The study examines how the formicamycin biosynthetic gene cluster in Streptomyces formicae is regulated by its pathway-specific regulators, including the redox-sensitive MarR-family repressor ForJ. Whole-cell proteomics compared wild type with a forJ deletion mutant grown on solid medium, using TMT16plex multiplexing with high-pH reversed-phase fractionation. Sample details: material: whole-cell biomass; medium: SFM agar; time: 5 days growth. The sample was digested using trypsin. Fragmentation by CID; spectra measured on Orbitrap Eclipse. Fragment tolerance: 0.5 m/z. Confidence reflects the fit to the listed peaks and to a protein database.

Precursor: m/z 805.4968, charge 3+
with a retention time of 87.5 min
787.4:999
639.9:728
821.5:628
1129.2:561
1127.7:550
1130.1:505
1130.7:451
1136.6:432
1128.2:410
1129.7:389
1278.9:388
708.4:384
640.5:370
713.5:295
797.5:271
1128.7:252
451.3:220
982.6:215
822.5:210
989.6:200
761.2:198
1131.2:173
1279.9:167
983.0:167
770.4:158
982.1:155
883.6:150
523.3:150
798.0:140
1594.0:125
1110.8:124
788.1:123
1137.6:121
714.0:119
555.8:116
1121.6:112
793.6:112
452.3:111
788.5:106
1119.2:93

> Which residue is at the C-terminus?
Lysine (K).

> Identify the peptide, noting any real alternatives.
(tmtpro)-FAANLPAFPANLK(tmtpro)K(tmtpro) - 99%

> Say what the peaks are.
y1 (451.3); y2 (883.6); y4 (1110.8); y4^2+ (555.8); y6 (1278.9); y6^2+ (639.9); y7^2+ (713.5); y9 (1594.0); y9^2+ (797.5); y13^2+ (982.1); b2 (523.3); b4 (708.4); b5 (821.5); b7 (989.6); b8 (1136.6); b13^2+ (983.0); a5 (793.6); b5 M+1 (822.5); b8 M+1 (1137.6); y6 M+1 (1279.9)

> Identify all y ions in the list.
y1, y2, y4, y6, y7, y9 and y13.

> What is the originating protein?
Enoyl-CoA hydratase [isoleucine degradation] (KY5_7098, A0A291QKS7), residues 233 to 246.

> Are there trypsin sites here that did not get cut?
Missed sites: 1, after K13.

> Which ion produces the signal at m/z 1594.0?
The peak at m/z 1594.0 comes from y9, that is, the last 9 residues (PAFPANLKK), charge 1+.